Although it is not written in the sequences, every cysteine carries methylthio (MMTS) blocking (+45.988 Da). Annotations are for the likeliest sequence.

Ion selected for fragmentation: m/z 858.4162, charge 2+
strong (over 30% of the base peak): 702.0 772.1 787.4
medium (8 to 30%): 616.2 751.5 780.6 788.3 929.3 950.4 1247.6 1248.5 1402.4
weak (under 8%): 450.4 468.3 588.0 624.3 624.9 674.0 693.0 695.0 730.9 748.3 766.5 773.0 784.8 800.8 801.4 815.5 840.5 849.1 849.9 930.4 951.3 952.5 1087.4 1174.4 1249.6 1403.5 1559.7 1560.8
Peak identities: [(787.4, "y7"), (950.4, "y8"), (1087.4, "y9"), (1174.4, "y10"), (588.0, "y10++"), (1402.4, "y12"), (702.0, "y12++"), (751.5, "y13++"), (800.8, "y14++"), (929.3, "b8"), (616.2, "y5-NH3"), (748.3, "b7-H2O"), (788.3, "y7 13C"), (930.4, "b8 13C"), (951.3, "y8 13C"), (1403.5, "y12 13C")]
Peptide candidates:
* DVVPMSHYPGTTQQR	99%
Formula: C73H114N22O24S
Precursor mass error: +4.7 ppm
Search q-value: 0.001
Taxon: Bemisia tabaci
Neutral mass: 1714.818 Da
Order not shown by the fragments: P4-M5, P9-R15

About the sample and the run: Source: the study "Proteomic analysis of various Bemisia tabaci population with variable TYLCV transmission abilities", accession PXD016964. This sample is of Bemisia tabaci origin. Conditions of this sample: material: whole adult insects; medium: cotton seedlings. enzyme=trypsin. Instrument: LTQ Orbitrap Velos. Fragment masses are of low resolution, good to about 0.5 m/z.